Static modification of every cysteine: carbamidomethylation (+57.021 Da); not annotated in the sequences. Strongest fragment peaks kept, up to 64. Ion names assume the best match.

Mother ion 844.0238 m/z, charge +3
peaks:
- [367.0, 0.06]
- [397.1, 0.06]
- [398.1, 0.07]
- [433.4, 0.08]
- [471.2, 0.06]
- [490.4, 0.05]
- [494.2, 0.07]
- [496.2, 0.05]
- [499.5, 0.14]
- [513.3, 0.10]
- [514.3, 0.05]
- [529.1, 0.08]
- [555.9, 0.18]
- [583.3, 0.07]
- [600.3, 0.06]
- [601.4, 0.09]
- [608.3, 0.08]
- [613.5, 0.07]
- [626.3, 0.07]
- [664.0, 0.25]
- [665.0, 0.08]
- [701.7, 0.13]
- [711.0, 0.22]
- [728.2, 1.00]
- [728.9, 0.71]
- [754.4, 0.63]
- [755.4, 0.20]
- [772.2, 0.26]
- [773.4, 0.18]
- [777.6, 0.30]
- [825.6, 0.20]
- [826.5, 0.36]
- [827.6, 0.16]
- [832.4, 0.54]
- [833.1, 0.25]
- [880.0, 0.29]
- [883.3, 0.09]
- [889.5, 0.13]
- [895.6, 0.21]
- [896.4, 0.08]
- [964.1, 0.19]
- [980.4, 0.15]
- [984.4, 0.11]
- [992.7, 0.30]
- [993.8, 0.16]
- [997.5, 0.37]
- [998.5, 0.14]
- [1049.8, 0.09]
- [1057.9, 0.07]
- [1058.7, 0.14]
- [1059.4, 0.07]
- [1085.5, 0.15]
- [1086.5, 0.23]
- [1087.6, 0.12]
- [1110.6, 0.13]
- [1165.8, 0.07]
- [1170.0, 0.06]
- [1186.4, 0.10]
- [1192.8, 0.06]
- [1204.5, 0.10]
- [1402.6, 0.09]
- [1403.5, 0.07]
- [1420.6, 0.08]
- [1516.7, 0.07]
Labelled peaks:
- 754.4: y6
- 883.3: y7
- 997.5: y8
- 499.5: y8^2
- 1110.6: y9
- 555.9: y9^2
- 613.5: y10^2
- 664.0: y11^2
- 895.6: y16^2
- 964.1: y17^2
- 1165.8: y21^2
- 777.6: y21^3
- 1204.5: b12
- 1420.6: b14
- 711.0: b14^2
- 980.4: y8-17
- 984.4: b10-18
- 1186.4: b12-18
- 1402.6: b14-18
- 701.7: b14-18^2
- 1516.7: b15-17
- 880.0: b17-18^2
- 992.7: y18^2 or b19-18^2
- 755.4: y6 13C
- 998.5: y8 13C
Leading candidate: EASQMGHSSSSDTDINEPQMNHK - 0.99
Modifications: none
Elemental formula: C99H156N32O42S2
Monoisotopic mass: 2529.0496 Da
Matched intensity: 42%
Bond coverage: 9 of 22
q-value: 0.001
Organism: Mus musculus
Residues the ladder does not order: E1-A2, S3-G6, S8-D12, P18-K23

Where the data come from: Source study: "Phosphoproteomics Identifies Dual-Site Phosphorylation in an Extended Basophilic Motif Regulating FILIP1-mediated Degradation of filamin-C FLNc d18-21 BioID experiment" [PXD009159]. The sample was sourced from Mus musculus. The sample: strain: C2; material: myotubes; treatment: electrical pulse stimulation 4 h; time: differentiation day 4; extract: streptavidin pull-down of biotinylated proteins; mixed conditions: BirA* control, BirA*-FLNc d18-21 with biotin, BirA*-FLNc d18-21 without biotin. Proteolysis was carried out with trypsin. The instrument in this experiment was LTQ Orbitrap Elite. Expect fragment mass errors of up to 0.5 m/z.